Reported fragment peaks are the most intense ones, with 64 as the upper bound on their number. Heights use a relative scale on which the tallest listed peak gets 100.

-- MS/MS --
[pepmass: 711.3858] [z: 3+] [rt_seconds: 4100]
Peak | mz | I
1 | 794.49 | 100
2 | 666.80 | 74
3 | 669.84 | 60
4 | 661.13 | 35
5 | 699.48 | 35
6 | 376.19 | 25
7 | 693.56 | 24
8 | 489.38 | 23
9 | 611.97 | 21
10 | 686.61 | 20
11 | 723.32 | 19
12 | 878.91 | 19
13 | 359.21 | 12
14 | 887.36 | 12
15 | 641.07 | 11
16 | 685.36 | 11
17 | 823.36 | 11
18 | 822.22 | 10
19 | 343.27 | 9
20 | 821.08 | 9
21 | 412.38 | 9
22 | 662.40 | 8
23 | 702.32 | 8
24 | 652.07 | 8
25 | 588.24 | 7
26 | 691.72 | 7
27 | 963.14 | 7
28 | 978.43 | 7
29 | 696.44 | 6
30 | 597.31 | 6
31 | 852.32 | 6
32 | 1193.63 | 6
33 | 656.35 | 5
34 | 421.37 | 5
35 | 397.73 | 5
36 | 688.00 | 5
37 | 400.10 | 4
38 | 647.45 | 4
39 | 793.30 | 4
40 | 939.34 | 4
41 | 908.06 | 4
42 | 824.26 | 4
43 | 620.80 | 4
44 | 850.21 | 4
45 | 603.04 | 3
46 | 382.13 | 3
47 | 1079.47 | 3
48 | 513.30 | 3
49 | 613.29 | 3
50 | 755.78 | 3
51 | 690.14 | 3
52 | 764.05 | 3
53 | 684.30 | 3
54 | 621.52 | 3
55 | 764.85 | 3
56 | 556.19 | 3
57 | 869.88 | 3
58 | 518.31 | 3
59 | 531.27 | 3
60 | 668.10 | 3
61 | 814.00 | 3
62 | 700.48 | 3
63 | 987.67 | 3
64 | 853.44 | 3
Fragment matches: 376.19 [y1 +K[+229.1629]] | 489.38 [y2 +L] | 685.36 [y4 +PV] | 343.27 [y4++] | 852.32 [y5 +S[+79.9663]] | 939.34 [y6 +S] | 669.84 [y10++] | 887.36 [y15++] | 513.30 [b3 +[+229.1629]-EPG] | 723.32 [b5 +PI] | 794.49 [b6 +A] | 978.43 [b8 +PS] | 1079.47 [b9 +T] | 1193.63 [b10 +N] | 597.31 [b10++] | 641.07 [b11++ +S] | 822.22 [b14++ +S[+79.9663]PV] | 421.37 [y6-H3PO4++] | 620.80 [y10-H3PO4++] | 656.35 [y11-H3PO4++] | 359.21 [b1 or y1-NH3] | 853.44 [y5 isotope]
Best candidate: [+229.1629]-EPGPIAPSTNSS[+79.9663]PVLK[+229.1629] - confident
Calculated mass: 2131.1332 Da
Intensity explained: 47%
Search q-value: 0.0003
Species: Homo sapiens

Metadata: The origin of the sample is Homo sapiens. Sample details: strain: HEK293T; material: cells; extract: phosphopeptide enrichment (Fe-NTA); fraction: 5. The enzyme used for digestion was trypsin. The spectra come from Orbitrap Fusion Lumos, and fragmentation was by CID. The fragment scans are low resolution (about ±0.5 m/z).